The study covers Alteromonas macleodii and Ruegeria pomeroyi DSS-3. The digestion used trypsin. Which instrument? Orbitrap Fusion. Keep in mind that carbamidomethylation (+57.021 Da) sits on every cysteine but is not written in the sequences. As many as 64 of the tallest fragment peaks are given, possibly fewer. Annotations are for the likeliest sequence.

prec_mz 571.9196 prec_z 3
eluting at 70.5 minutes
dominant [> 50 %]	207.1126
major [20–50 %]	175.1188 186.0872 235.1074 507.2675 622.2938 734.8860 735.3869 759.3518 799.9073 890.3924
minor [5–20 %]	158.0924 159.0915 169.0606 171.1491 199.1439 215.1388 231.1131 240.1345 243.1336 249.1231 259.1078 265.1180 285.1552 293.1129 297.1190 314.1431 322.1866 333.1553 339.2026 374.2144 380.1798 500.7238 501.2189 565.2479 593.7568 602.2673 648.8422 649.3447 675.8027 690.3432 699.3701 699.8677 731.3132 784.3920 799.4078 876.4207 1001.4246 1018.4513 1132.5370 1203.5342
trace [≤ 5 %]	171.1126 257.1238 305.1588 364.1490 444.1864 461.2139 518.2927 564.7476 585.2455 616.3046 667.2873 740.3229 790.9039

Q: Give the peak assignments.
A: 207.1126 a2; 507.2675 y4; 186.0872 internal-GQ; 759.3518 y6; 235.1074 b2; 622.2938 y5; 890.3924 y7; 175.1188 y1; 602.2673 y10(2+); 675.8027 y11(2+); 1018.4513 y8; 333.1553 internal-FGQ; 501.2189 y8-NH3(2+); 565.2479 y9-NH3(2+); 380.1798 y6(2+); 731.3132 y12-H2O(2+); 265.1180 internal-YE-CO; 1001.4246 y8-NH3; 322.1866 y2; 314.1431 internal-GQQ; 293.1129 internal-YE; 593.7568 y10-NH3(2+); 158.0924 y1-NH3; 1203.5342 y10; 500.7238 y8-H2O(2+); 740.3229 y12(2+); 461.2139 internal-FGQQ; 257.1238 internal-QQ; 305.1588 y2-NH3; 667.2873 y11-NH3(2+); 364.1490 b3; 564.7476 y9-H2O(2+)

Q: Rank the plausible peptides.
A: AYEFGQQMHDGQFR
Certainty: 99%

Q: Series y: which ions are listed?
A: y1, y2, y4, y5, y6, y7, y8, y10, y11 and y12.

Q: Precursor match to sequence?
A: The computed m/z is 571.9195; the error is therefore +0.3 ppm.